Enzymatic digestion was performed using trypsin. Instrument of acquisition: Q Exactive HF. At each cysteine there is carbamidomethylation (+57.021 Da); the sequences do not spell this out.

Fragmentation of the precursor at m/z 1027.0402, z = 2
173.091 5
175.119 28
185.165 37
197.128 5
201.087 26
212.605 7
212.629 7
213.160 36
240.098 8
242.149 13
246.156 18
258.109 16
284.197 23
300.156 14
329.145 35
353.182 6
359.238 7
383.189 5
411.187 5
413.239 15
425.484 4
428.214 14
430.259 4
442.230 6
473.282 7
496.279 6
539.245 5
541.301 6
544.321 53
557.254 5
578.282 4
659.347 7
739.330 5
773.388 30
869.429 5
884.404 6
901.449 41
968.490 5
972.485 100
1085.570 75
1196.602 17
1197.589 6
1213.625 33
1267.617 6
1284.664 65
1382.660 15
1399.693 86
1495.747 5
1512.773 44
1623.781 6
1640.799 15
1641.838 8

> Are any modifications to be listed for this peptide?
Modifications to report: none.

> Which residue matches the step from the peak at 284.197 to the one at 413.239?
Gap of 129.042 observed, consistent with residue mass 129.043 for glutamate (E).

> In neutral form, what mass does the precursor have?
2052.066 Da, which is the difference m/z − 1.00728 multiplied by 2.

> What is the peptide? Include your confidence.
LVAEQLDAQLAQNDANLAR
Match probability: 99%

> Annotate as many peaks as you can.
175.119: y1, 246.156: y2, 359.238: y3, 473.282: y4, 544.321: y5, 659.347: y6, 773.388: y7, 901.449: y8, 972.485: y9, 1085.570: y10, 1213.625: y11, 1284.664: y12, 1399.693: y13, 1512.773: y14, 213.160: b2, 284.197: b3, 413.239: b4, 541.301: b5, 1196.602: y11-17, 1382.660: y13-17, 1495.747: y14-17, 185.165: a2, 173.091: int(AE-28), 201.087: int(AE), 240.098: int(EQ-18), 242.149: int(QL), 258.109: int(EQ), 300.156: int(VAE), 329.145: int(AEQ), 428.214: int(VAEQ), 442.230: int(AEQL)

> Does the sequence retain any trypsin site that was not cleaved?
None present.

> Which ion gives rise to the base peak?
The ion y9 gives the peak at m/z 972.485; it corresponds to the last 9 residues (AQNDANLAR), charge 1+.